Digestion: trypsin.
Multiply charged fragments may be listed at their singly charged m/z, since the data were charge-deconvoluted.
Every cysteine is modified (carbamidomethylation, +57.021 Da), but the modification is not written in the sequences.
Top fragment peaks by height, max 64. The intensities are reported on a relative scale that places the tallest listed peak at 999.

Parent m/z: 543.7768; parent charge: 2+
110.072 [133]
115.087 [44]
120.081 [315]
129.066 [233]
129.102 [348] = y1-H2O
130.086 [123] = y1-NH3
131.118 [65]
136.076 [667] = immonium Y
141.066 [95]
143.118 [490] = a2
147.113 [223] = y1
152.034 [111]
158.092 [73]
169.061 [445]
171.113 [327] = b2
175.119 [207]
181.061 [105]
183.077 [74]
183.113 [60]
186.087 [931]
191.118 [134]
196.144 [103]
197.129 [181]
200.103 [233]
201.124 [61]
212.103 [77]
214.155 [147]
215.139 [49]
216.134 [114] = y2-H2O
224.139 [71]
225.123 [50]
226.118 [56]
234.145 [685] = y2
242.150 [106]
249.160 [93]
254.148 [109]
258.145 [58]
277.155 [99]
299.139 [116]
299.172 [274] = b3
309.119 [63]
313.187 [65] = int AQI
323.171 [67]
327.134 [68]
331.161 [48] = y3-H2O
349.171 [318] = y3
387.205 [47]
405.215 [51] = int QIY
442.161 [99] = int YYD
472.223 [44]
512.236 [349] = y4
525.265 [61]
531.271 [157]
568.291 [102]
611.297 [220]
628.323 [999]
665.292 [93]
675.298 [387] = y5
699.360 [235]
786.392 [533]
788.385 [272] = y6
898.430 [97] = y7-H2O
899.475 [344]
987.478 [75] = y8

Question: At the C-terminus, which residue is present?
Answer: Lysine, symbol K.

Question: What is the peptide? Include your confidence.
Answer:
* VAQIYYDSK, very high, 99%

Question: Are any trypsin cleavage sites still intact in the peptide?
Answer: No site was missed.